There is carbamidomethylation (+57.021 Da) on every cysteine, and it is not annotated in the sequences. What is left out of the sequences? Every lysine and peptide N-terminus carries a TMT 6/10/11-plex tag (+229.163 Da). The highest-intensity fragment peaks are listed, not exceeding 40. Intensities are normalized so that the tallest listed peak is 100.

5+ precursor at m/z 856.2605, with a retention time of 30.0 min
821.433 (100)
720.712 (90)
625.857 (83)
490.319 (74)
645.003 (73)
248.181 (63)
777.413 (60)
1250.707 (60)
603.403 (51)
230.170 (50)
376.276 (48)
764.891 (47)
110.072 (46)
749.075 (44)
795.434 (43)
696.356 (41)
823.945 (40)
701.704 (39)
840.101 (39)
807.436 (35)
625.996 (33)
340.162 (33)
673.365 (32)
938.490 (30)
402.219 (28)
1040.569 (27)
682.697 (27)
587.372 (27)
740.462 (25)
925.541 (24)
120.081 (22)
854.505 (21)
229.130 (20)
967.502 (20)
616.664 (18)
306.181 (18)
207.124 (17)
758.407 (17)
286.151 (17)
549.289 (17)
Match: GDFFPPERPQQLPHGLGGIGMGLGPGGQPIDANHLNK
How sure: very strong
Not ruled out: -
Modified residues: only the fixed ones
Formula: C186[13C]8H300N52[15N]2O53S
Theoretical neutral mass: 4276.2370 Da
Mass error: +6.8 ppm
Explained intensity: 82%
Bond coverage: 23 of 36
Residues the ladder does not order: G1-D2, P5-Q11, P13-H14, M21-G22, P25-Q28, P29-I30
Peaks accounted for: [(376.276, "y1"), (490.319, "y2"), (603.403, "y3"), (740.462, "y4"), (854.505, "y5"), (925.541, "y6"), (1040.569, "y7"), (1250.707, "y9"), (625.857, "y9^2"), (795.434, "y13^2"), (823.945, "y14^2"), (402.219, "b2"), (549.289, "b3"), (696.356, "b4"), (764.891, "b11^2"), (821.433, "b12^2"), (938.490, "b14^2"), (625.996, "b14^3"), (645.003, "b15^3"), (682.697, "b16^3"), (701.704, "b17^3"), (720.712, "b18^3"), (758.407, "b19^3"), (777.413, "b20^3"), (840.101, "b22^3"), (286.151, "int(ER)"), (340.162, "int(PGGQ)"), (110.072, "H immonium"), (120.081, "F immonium"), (230.170, "intact tag")]

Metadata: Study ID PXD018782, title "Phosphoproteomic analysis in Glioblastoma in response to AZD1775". The origin of the sample is Homo sapiens. Digest: trypsin. Peptides were fragmented with HCD.